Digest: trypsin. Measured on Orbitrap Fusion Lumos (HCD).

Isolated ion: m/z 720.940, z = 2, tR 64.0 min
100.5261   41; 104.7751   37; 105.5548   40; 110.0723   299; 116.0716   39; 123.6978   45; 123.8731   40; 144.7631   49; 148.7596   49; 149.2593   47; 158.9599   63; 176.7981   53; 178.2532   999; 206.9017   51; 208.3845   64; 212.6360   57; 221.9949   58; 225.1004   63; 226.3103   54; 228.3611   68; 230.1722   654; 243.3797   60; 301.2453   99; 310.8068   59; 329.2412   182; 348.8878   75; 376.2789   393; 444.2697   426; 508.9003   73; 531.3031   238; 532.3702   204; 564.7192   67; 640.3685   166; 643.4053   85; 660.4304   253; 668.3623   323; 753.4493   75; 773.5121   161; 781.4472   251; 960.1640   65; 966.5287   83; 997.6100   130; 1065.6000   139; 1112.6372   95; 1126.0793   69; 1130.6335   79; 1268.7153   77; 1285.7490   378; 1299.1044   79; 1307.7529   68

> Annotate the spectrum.
230.1722 [intact tag] | 444.2697 [b2] | 376.2789 [y1] | 668.3623 [b4] | 110.0723 [Imm-H] | 660.4304 [y4] | 781.4472 [b5] | 531.3031 [b3] | 532.3702 [y3] | 329.2412 [b1] | 640.3685 [a4] | 773.5121 [y5] | 1065.6000 [b8] | 997.6100 [y7] | 301.2453 [a1] | 1112.6372 [y8] | 643.4053 [y4-NH3] | 966.5287 [b7] | 753.4493 [a5] | 225.1004 [internal SH]

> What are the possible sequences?
[+229.1629]-VDSHLQGVK[+229.1629] (confidence 99%)

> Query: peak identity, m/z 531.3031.
Peak m/z 531.3031 -> b3: the first 3 residues (VDS), charge 1+.